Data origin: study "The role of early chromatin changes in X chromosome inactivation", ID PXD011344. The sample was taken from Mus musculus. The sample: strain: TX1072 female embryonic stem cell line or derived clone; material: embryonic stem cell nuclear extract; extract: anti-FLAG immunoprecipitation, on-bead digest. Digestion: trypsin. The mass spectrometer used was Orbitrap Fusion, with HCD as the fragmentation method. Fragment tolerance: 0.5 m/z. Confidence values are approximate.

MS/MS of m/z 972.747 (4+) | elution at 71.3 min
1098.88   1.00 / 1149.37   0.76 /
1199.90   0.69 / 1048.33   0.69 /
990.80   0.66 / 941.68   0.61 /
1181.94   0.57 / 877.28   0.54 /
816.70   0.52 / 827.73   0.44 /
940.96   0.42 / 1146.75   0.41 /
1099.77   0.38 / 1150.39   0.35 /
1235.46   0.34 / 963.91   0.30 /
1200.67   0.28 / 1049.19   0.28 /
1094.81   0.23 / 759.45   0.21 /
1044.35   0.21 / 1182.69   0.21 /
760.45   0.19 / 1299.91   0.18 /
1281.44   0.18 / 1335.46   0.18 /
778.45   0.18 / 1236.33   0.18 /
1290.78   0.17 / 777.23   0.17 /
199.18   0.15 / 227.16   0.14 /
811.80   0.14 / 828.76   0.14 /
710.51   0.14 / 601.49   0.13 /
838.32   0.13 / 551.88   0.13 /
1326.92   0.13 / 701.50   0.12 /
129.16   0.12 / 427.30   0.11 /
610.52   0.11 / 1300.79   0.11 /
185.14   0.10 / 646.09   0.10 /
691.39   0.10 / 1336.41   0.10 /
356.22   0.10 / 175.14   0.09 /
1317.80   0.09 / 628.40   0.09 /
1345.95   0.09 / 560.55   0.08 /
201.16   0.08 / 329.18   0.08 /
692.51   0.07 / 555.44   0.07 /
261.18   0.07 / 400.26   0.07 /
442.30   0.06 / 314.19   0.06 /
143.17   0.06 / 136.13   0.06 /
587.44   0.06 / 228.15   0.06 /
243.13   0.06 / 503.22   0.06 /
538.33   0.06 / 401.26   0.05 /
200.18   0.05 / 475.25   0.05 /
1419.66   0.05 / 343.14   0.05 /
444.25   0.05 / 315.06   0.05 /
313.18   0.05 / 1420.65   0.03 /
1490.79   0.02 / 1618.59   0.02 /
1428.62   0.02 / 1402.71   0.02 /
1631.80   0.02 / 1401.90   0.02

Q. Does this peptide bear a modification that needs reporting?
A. None.

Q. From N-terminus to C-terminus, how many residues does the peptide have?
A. Peptide length = 37 residues.

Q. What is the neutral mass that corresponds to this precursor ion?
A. With 1.00728 as the proton mass, (m/z − 1.00728) × 4 = 3886.959 Da.

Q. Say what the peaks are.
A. 175.14: y1 | 701.50: y5 | 816.70: y6 | 777.23: y13^2+ | 827.73: y14^2+ | 877.28: y15^2+ | 940.96: y16^2+ | 990.80: y17^2+ | 1048.33: y18^2+ | 1098.88: y19^2+ | 1149.37: y20^2+ | 1199.90: y21^2+ | 1235.46: y22^2+ | 1299.91: y23^2+ | 1335.46: y24^2+ | 1428.62: y26^2+ | 475.25: b5 | 691.39: b7 | 778.45: b8 | 610.52: b13^2+ | 646.09: b14^2+ | 1419.66: b15 | 710.51: b15^2+ | 1490.79: b16 | 243.13: b2-17 | 1290.78: b14 or y23-18^2+ | 1420.65: b15 iso1

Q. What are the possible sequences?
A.
1) MKGSASESPSASVAEATTTDVQVTPTALLQLDREQIR: near certain

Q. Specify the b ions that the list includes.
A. b5, b7, b8, b13, b14, b15 and b16.

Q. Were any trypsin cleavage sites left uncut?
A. Uncut after K2 and R33; total 2.

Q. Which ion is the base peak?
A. m/z 1098.88 is due to y19^2+, that is, the last 19 residues (TDVQVTPTALLQLDREQIR), charge 2+.

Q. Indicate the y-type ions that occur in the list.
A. y1, y5, y6, y13, y14, y15, y16, y17, y18, y19, y20, y21, y22, y23, y24 and y26.